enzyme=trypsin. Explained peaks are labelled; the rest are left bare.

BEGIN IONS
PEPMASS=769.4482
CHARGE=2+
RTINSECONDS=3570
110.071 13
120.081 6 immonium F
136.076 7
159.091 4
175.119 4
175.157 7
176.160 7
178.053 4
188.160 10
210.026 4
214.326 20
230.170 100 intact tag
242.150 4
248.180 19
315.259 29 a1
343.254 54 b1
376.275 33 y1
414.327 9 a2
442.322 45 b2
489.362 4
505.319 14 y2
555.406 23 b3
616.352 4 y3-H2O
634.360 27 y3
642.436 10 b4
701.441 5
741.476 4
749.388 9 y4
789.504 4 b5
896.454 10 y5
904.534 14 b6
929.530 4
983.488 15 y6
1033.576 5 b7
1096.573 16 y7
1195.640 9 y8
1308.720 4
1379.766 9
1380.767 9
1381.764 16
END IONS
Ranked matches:
1) [+229.1629]-LVLSFDEEK[+229.1629] (firm)
PTMs: a TMT 6/10/11-plex tag on the N-terminus and a TMT 6/10/11-plex tag on K9 | Molecular formula: C65[13C]8H118N12[15N]2O21 | Theoretical neutral mass: 1536.8805 Da | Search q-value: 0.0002 | From protein: Nucleolar protein 12 (NOL12, Q9UGY1) | Residues: 18-26